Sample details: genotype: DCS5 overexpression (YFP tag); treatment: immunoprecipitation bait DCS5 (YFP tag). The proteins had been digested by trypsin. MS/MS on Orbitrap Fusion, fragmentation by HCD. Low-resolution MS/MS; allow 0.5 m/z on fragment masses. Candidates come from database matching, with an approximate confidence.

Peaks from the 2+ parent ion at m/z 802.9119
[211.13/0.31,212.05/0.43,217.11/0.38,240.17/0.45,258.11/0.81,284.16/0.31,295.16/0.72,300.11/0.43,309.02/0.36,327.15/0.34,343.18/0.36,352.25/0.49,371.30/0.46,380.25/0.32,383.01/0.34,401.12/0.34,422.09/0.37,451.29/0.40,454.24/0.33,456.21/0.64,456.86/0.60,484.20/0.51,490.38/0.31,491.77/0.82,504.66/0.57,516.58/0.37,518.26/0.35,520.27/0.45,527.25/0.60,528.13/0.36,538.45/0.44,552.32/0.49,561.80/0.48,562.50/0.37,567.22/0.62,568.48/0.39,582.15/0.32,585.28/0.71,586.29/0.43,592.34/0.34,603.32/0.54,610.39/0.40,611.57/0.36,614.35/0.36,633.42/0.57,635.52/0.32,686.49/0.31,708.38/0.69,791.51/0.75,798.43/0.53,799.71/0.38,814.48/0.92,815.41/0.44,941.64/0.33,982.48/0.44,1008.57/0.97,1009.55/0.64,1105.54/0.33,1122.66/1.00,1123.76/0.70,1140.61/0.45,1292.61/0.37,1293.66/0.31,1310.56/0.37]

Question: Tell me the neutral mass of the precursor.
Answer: M = (m/z − 1.00728) × 2 = 1603.809 Da.

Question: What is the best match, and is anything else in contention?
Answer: {"IASETTPNPAASIGLY": 0.99}

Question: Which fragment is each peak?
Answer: 814.48 [b8]; 791.51 [y8]; 295.16 [y2]; 603.32 [b6]; 352.25 [y3]; 552.32 [y5]; 1140.61 [b12]; 982.48 [b10]; 815.41 [b8 M+1]; 401.12 [b4]

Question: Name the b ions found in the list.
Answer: b4, b6, b8, b10 and b12.

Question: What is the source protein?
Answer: Probable mitochondrial-processing peptidase subunit alpha-1, mitochondrial (MPPalpha1, Q9ZU25), residues 89 to 104 (other genes whose proteins hold it: 2).

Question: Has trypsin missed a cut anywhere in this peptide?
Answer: Zero missed sites.